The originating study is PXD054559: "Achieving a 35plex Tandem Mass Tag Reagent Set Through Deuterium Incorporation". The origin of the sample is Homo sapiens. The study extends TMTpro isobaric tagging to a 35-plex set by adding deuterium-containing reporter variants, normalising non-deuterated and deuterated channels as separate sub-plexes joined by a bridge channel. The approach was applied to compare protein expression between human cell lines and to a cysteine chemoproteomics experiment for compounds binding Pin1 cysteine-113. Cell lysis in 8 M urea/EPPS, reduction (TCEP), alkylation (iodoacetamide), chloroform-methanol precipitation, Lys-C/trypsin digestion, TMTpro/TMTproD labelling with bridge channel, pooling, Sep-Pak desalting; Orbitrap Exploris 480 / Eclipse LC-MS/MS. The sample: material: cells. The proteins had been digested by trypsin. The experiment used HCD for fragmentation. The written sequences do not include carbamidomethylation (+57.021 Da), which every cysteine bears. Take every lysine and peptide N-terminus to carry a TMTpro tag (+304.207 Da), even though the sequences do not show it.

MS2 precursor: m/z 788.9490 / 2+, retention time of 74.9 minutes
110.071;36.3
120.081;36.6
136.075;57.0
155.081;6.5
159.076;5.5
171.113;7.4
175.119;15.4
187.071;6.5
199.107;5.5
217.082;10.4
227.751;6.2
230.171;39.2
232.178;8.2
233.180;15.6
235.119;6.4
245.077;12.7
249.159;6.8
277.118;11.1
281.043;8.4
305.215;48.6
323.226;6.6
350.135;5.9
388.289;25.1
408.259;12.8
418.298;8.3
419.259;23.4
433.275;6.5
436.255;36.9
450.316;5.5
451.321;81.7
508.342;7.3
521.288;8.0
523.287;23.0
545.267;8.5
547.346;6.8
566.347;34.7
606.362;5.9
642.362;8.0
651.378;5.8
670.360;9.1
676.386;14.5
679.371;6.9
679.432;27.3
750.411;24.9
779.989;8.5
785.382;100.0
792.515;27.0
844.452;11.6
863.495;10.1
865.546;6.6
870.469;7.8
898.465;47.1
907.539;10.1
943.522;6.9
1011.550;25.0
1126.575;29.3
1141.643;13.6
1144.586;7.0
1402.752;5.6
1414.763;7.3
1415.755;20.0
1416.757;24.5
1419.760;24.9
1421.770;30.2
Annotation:
451.321  y(1)
566.347  y(2)
679.432  y(3)
792.515  y(4)
907.539  y(5)
1141.643  y(7)
436.255  b(1)
523.287  b(2)
670.360  b(3)
785.382  b(4)
898.465  b(5)
1011.550  b(6)
1126.575  b(7)
408.259  a(1)
642.362  a(3)
870.469  a(5)
350.135  internal-SFD
120.081  F immonium
305.215  whole tag
Peptide: MSFDIIDK (almost certain, 99%)
Mods: only the fixed ones; Calculated mass: 1575.8828 Da; Matched intensity: 50%; Bonds covered: 7 of 7; Protein: SURP and G-patch domain-containing protein 2 (SUGP2, Q8IX01); Residues: 314-321; Species: Homo sapiens; Precursor neutral mass: 1575.883 Da; Order not shown by the fragments: none